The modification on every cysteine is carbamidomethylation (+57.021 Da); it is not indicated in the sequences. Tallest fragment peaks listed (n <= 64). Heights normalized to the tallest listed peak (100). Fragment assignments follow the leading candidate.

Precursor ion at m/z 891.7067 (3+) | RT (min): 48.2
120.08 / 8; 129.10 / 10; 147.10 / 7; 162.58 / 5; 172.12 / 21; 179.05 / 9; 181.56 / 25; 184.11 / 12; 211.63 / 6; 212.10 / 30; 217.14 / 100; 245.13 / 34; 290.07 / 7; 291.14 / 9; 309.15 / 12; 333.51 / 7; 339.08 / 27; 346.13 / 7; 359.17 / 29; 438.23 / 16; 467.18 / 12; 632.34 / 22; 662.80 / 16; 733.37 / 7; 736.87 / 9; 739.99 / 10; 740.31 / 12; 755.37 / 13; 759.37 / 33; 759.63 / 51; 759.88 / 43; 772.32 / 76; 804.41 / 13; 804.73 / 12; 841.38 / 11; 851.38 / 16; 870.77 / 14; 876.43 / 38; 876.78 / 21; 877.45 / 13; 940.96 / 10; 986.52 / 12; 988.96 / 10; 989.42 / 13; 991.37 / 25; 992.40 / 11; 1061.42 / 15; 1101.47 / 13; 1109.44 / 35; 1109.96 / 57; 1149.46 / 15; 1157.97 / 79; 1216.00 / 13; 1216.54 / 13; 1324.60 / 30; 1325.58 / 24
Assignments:
120.08  immonium F
179.05  y1+
217.14  a2+
245.13  b2+
309.15  int(NPP)
339.08  y2+
359.17  b3+
467.18  y3+
662.80  y10++
772.32  y18+++
851.38  y6+
1109.44  y17++
1149.46  y18-NH3++
1157.97  y18++
1324.60  y10+
Top hit: MLNPPNFCEMDGQCKRDLKCC
Confidence: high, 90%
Formula: C107H173N33O35S6
Precursor mass error: -4.2 ppm
Bonds covered: 8 of 20
Precursor neutral mass: 2672.098 Da

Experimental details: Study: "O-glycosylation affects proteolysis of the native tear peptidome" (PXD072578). The origin of the sample is Homo sapiens. Sample conditions: material: tear fluid; extract: endogenous peptides (10 kDa filtrate). Protease: none. How were the spectra acquired? On Orbitrap Eclipse, using HCD.